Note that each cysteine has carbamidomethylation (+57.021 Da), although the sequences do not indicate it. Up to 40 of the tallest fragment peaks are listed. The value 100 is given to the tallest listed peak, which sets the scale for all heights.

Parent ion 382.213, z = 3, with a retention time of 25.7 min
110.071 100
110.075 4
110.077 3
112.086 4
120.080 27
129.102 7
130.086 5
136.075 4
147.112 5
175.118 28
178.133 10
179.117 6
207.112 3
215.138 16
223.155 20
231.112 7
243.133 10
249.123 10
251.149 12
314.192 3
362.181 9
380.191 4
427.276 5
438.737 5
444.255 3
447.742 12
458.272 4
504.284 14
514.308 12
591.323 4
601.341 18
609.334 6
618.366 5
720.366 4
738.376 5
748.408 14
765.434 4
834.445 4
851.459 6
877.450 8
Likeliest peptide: HLEFSSLRR
Probability correct: 0.99
Other candidates: none
Modified residues: none
Bond coverage: 5 of 8
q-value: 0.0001
Protein match: Histone acetyltransferase p300 (EP300, Q09472)
Location: 1638-1646
Protein's organism: Homo sapiens
Residues whose order the peaks leave open: S5-R8
Peak assignments:
110.071 100 H immonium
110.075 4 unknown
110.077 3 unknown
112.086 4 R-NH3 immonium
120.080 27 F immonium
129.102 7 unknown
130.086 5 unknown
136.075 4 unknown
147.112 5 unknown
175.118 28 y1
178.133 10 unknown
179.117 6 unknown
207.112 3 unknown
215.138 16 internal-LE-CO
223.155 20 a2
231.112 7 unknown
243.133 10 internal-LE
249.123 10 unknown
251.149 12 b2
314.192 3 y2-NH3
362.181 9 b3-H2O
380.191 4 b3
427.276 5 y3-NH3
438.737 5 y7-H2O²⁺
444.255 3 internal-SSLR
447.742 12 y7²⁺
458.272 4 unknown
504.284 14 y8²⁺
514.308 12 y4-NH3
591.323 4 unknown
601.341 18 y5-NH3
609.334 6 unknown
618.366 5 y5
720.366 4 unknown
738.376 5 unknown
748.408 14 y6-NH3
765.434 4 y6
834.445 4 unknown
851.459 6 unknown
877.450 8 y7-NH3

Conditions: The biological source of the sample is Homo sapiens. Conditions of this sample: strain: HEK-293T; material: cells; genotype: transient overexpression of murine AIB1 exon 5 skipped isoform (AIB1∆5); time: 24 h after transfection; treatment: pull-down with anti-AIB1 antibody; extract: AIB1 immunoprecipitate. Proteolysis: trypsin. The spectra come from Orbitrap Fusion Lumos, and fragmentation was by HCD.